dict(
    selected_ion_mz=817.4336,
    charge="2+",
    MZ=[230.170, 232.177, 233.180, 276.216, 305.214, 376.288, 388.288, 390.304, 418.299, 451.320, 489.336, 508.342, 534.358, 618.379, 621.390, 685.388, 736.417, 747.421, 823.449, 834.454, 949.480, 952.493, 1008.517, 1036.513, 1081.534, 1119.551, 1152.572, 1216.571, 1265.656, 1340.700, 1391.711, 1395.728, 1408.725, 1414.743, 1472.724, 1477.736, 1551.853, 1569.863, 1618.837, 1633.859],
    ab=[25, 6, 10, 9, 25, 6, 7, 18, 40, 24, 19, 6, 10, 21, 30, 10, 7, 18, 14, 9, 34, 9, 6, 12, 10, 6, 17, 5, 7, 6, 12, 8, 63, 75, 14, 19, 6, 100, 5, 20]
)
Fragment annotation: y1 451.320; y3 685.388; y8 1216.571; b1 418.299; b2 489.336; b3 618.379; b4 747.421; b5 834.454; b6 949.480; b7 1036.513; y2-CH4SO 534.358; y3-CH4SO 621.390; y4-CH4SO 736.417; y5-CH4SO 823.449; y6-CH4SO 952.493; y7-CH4SO 1081.534; y8-CH4SO 1152.572; b8-CH4SO 1119.551; a1 390.304; a7 1008.517; precursor 1633.859; tag ion 305.214
First choice: [+304.2071]-LAEESDSM[+15.9949]K[+304.2071] - high, 99%
PTMs: a TMTpro tag on the N-terminus, oxidation on M8 and a TMTpro tag on K9; Molecular formula: C56[13C]14H118N12[15N]4O25S; Theoretical neutral mass: 1632.8526 Da; Error: +0.0 ppm; Explained intensity: 49%; Residues whose order the peaks leave open: none

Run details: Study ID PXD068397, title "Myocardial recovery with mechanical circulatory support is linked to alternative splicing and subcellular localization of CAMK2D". Biological source: Homo sapiens. Cleavage enzyme: trypsin. Acquired on Q Exactive HF-X. Fragment m/z values are singly charged equivalents where a charge could be assigned, and as recorded otherwise.